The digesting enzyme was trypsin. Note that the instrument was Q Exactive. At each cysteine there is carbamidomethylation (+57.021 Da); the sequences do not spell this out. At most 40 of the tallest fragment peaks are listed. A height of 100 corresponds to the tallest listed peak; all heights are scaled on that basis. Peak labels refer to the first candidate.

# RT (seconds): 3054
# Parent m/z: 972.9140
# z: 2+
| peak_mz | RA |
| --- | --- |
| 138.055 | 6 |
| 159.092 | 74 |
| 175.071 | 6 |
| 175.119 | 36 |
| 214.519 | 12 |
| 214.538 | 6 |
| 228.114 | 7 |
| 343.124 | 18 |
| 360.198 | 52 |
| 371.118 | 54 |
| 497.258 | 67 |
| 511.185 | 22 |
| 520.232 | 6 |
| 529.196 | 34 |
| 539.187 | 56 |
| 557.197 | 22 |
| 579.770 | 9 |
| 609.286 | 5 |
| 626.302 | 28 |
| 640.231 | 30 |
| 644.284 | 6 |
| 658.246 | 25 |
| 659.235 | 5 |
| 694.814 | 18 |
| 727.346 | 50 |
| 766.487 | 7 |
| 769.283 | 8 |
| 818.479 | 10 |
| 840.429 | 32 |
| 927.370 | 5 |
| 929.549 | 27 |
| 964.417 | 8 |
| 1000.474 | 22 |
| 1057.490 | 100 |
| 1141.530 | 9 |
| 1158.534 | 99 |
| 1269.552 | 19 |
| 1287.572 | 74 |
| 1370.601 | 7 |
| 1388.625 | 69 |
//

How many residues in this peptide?
Peptide length = 17 residues.

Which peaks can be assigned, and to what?
159.092: imm W, 175.119: y1, 343.124: a4, 360.198: y3, 371.118: b4, 497.258: y4, 520.232: y9-H2O^2, 539.187: b5-H2O, 557.197: b5, 579.770: y10^2, 626.302: y5, 640.231: b6-H2O, 644.284: y11^2, 658.246: b6, 694.814: y12^2, 727.346: y6, 769.283: b7-H2O, 840.429: y7, 1000.474: y8, 1057.490: y9, 1158.534: y10, 1269.552: y11-H2O, 1287.572: y11, 1370.601: y12-H2O, 1388.625: y12

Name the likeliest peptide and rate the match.
(pyro)-QGDSWTETGCLTEHGQR (99%)

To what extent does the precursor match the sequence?
Calc. m/z 972.9107, error +3.4 ppm.

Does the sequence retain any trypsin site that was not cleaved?
Count: 0.